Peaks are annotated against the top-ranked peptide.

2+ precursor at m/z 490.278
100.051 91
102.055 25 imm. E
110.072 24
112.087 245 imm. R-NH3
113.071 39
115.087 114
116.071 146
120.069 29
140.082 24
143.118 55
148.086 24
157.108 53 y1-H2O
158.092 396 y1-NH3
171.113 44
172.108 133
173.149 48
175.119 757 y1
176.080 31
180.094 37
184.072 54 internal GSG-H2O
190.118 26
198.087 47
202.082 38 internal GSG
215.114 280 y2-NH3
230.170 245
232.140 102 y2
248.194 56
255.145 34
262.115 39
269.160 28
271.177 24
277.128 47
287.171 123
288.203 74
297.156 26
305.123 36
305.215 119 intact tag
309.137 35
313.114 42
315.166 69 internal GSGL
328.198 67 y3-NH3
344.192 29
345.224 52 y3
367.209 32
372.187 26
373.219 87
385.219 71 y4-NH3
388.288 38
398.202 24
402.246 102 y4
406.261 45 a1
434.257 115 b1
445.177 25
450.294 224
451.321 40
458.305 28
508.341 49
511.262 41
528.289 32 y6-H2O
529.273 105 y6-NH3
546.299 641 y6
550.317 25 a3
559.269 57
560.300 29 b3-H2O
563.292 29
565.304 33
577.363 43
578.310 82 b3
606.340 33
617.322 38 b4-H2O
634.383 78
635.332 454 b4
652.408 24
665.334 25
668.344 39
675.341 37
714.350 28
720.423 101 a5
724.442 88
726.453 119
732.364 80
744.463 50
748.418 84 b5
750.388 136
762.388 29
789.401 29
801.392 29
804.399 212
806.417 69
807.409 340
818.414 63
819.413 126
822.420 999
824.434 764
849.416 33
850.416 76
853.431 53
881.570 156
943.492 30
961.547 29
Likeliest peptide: [+304.2071]-EGSGLGR 90%
Molecular formula: C34[13C]7H71N11[15N]2O14
Calculated mass: 978.5419 Da
Share of listed intensity explained: 40%

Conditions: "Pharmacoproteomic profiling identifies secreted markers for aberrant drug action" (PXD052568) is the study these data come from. Sampled organism(s): Homo sapiens. The study profiled the effects of 46 drugs and 8 tool compounds with different levels of liver-injury concern on the secretome of HepaRG hepatocyte-like cells, using TMT-based proteomics. Intracellular thermal proteome profiling was used to link dysregulated mechanisms to extracellular markers. Sample details: strain: HepaRG. The peptides come from proteins digested with trypsin.